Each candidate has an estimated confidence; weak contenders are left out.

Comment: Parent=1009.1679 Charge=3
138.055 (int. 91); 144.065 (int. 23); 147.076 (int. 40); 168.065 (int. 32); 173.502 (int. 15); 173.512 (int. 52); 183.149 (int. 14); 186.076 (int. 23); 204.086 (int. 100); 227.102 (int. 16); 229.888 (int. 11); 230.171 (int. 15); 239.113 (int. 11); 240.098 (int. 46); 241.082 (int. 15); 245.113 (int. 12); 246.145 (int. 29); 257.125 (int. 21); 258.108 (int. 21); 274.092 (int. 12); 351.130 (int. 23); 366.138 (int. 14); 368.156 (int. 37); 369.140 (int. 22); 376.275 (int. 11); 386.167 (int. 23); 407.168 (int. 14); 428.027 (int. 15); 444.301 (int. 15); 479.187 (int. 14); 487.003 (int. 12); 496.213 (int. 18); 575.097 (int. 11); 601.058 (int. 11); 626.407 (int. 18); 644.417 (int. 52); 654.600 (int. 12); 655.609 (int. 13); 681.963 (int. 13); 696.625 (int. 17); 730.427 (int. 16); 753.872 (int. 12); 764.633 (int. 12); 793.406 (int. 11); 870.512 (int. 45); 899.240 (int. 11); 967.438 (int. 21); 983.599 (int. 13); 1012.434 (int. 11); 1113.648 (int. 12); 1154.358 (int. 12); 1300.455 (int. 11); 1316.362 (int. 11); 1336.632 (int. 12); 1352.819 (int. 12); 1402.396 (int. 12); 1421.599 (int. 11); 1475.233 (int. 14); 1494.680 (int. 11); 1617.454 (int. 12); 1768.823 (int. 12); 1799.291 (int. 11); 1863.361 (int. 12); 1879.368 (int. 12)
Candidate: (tmt)-TLSLPELEQQQEQQQEQQQEQVQ (0.90)
Modifications: a TMT 6/10/11-plex tag on the N-terminus; Molecular formula: C123[13C]4H206N35[15N]O49; Precursor mass error: -0.7 ppm; Share of listed intensity explained: 18%; Bonds covered: 6 of 22; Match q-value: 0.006; Protein match: Apolipoprotein A-IV (APOA4, P06727); Residues: 367-389; Taxon: Homo sapiens; Observed mass: 3024.482 Da; Order not fixed by the main ion series: T1-L2, S3-L4, P5-E6, E8-Q21
Matched peaks: 147.076 y1; 230.171 tag ion; 246.145 y2; 444.301 b2; 626.407 b4-H2O; 644.417 b4; 870.512 b6; 983.599 b7

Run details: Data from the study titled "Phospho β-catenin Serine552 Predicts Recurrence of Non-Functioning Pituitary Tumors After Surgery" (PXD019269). The sample material stems from Homo sapiens. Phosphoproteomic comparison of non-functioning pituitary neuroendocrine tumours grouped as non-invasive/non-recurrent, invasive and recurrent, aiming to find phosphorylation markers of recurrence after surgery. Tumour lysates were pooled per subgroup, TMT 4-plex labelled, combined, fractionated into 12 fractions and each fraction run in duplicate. Sample details: material: pituitary tumour tissue; clinical group: non-functioning pituitary tumour; extract: TiO2 phosphopeptide enrichment; tmt channels: non-invasive/non-recurrent (126), invasive (127, 129), recurrent (130); fraction: bRPLC fraction 2. The digestion used trypsin. Data were collected with HCD fragmentation on LTQ Orbitrap.